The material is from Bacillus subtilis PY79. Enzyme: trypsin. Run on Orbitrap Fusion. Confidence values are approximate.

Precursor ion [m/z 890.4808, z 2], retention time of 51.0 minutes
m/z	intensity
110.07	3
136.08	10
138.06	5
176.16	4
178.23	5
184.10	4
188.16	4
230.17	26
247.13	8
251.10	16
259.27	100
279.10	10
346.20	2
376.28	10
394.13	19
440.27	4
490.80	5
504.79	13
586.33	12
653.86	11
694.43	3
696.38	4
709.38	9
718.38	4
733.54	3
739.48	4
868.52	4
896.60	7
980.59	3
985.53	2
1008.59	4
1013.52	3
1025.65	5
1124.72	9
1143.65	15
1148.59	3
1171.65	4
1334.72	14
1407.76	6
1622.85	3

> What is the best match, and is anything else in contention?
- DYDYVVEYK(+229.16)K(+229.16) (very strong)

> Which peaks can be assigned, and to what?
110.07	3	unassigned
136.08	10	Y immonium
138.06	5	unassigned
176.16	4	unassigned
178.23	5	unassigned
184.10	4	unassigned
188.16	4	unassigned
230.17	26	intact tag
247.13	8	unassigned
251.10	16	a2
259.27	100	unassigned
279.10	10	b2
346.20	2	unassigned
376.28	10	y1
394.13	19	b3
440.27	4	unassigned
490.80	5	unassigned
504.79	13	unassigned
586.33	12	unassigned
653.86	11	unassigned
694.43	3	unassigned
696.38	4	unassigned
709.38	9	unassigned
718.38	4	unassigned
733.54	3	y2
739.48	4	unassigned
868.52	4	unassigned
896.60	7	y3
980.59	3	unassigned
985.53	2	unassigned
1008.59	4	unassigned
1013.52	3	unassigned
1025.65	5	y4
1124.72	9	y5
1143.65	15	unassigned
1148.59	3	unassigned
1171.65	4	unassigned
1334.72	14	unassigned
1407.76	6	unassigned
1622.85	3	unassigned

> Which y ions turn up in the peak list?
y1, y2, y3, y4 and y5.